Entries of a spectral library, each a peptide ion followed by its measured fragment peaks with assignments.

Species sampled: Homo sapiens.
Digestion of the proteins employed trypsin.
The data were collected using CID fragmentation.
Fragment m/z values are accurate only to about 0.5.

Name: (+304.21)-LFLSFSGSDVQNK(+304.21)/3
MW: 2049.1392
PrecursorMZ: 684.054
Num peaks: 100
338.20 67
338.72 65
347.20 207 y3²⁺
347.72 41
388.26 144
396.70 60
418.35 150 b1
429.08 54
446.21 135
447.74 81
448.28 52
451.31 775 y1
452.31 88 y1+i
500.28 131 b6²⁺
500.82 104
508.40 50
517.76 49
518.21 54
519.74 228
520.25 116
526.26 101 y7²⁺
526.81 50
528.72 75
529.28 48
548.35 85 y2-NH3 or b2-NH3
558.32 41
561.27 68
563.29 50
564.39 115
565.39 999 y2 or b2
566.30 420
567.36 53
569.75 84 y8²⁺
572.35 114 b8²⁺
572.78 53
574.26 51
581.29 50
593.20 64
611.82 112
612.36 52
620.82 195 b9-H2O²⁺
621.39 172
623.91 65
629.84 237 b9²⁺
630.41 169
650.49 61 a3
661.72 50
662.29 85
666.13 109
666.54 102
667.00 41
669.60 56
670.31 171
670.86 150
671.39 65
672.53 559
675.43 188 y3-H2O
676.39 431 y3-NH3
677.43 126 y3-NH3+i
677.95 53
678.49 262 b3
693.44 603 y3
694.48 260 y3+i
695.41 45
735.12 118
743.43 108 y11²⁺ or b11²⁺
743.88 56
744.44 97
747.51 57 b4-H2O
758.92 68
759.40 51
765.53 163 b4
766.52 101 b4+i
791.74 180
792.53 191 y4
793.39 70 y4+i
800.38 189
800.91 244 b12²⁺
801.40 130
894.52 46 b5-H2O
912.57 382 b5
913.54 210 b5+i
914.61 55
940.57 47
946.06 45
946.53 65
947.55 48
948.10 94
948.60 168
949.11 96
999.64 134 b6
1000.66 104 b6+i
1057.66 46
1143.67 58 b8
1144.65 44 b8+i
1258.68 157 b9
1259.73 136 b9+i
1357.78 126 b10
1358.74 108 b10+i
1359.80 48
Reliability: 99%

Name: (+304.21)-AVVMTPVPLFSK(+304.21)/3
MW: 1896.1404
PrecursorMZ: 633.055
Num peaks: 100
211.09 29
358.21 38
394.69 23
395.17 14
403.70 43
404.22 30
407.23 24
427.23 13
430.20 23
439.29 65
439.75 38
443.23 87 b6-H2O²⁺
443.74 42
444.40 18
445.24 43
447.63 27
448.32 999 y5²⁺
448.80 443
449.29 129
451.34 247 y1
452.27 100
452.79 26
479.34 18
481.20 27
487.14 46
487.69 23
492.83 46
493.42 22
501.22 15
501.77 161 b7²⁺
502.31 147
502.84 28
503.33 14
522.81 13
529.24 29
531.81 26
537.29 28
537.85 15
538.34 320 y2
539.26 76 y2+i
540.52 15
546.31 151 y7²⁺
546.81 122
547.52 20
550.31 59
550.81 39
553.40 13
567.28 16
571.45 14
574.30 34
595.39 43
596.86 17
597.32 46
597.85 28
598.29 23
606.85 116 b9²⁺
607.40 86
607.90 29
613.34 14
615.33 182
616.28 40
621.37 75
622.21 14
624.32 40
627.75 52
652.81 20
666.89 16
680.38 150
680.90 165 b10²⁺
681.41 60
685.46 231 y3
686.39 81 y3+i
705.52 45 b4
706.49 24 b4+i
711.42 18
715.40 28
723.87 73
724.42 145 b11²⁺
724.96 45
729.95 33
730.45 92
731.03 42
788.48 33 b5-H2O
798.47 19
806.52 235 b5
807.52 84 b5+i
808.49 24
824.49 37
837.55 27
895.62 306 y5
896.61 138 y5+i
897.56 38
938.57 22
957.42 14
1001.68 15
1002.28 32
1002.64 502 b7
1003.62 355 b7+i
1004.61 92
1091.65 16
Reliability: 99%

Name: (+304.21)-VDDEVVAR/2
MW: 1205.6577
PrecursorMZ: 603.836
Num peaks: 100
230.22 80
321.24 67
328.15 93
331.28 62
363.23 97
365.25 56
404.29 151 b1
411.29 59
413.43 106
414.25 90
421.78 254
422.27 115
422.77 138
444.25 276 y4
451.34 210
453.32 69
454.24 73
458.18 59
472.31 67
485.29 79
487.23 72
489.82 84
494.65 68
496.21 64
511.30 78
512.34 239
513.36 81
515.29 115
519.33 332 b2
520.11 116
520.54 74
524.26 95
524.80 72
533.33 61
538.28 132
544.23 58
545.25 73
545.73 57
548.33 72
553.69 83
554.32 66
556.30 61 y5-NH3
558.19 114
560.30 75
561.35 92
563.72 167
564.48 89
566.30 89
568.39 146
571.38 109
571.91 58
573.42 736 y5
574.20 74
574.64 56
575.26 84
580.36 79
581.78 109
582.32 279
582.87 286
585.35 65
585.81 145
586.29 989
587.29 388
587.92 81
588.40 102
589.32 175
590.07 76
592.16 91
592.66 91
594.83 999 precursor-H2O²⁺
595.31 617
595.82 128
623.38 89
631.37 123
631.79 71
634.37 499 b3
688.42 466 y6
689.38 64 y6+i
763.44 222 b4
764.29 61 b4+i
803.36 82 y7
823.43 73
842.56 114
843.53 167
844.46 166
862.45 187 b5
920.48 76
961.55 144 b6
962.57 56 b6+i
977.46 103
1032.55 161 b7
1033.58 66 b7+i
1045.56 175
1046.56 235
1047.60 235
1048.62 88
1049.58 252
1050.59 272
1051.59 496
1052.57 432
Reliability: 99%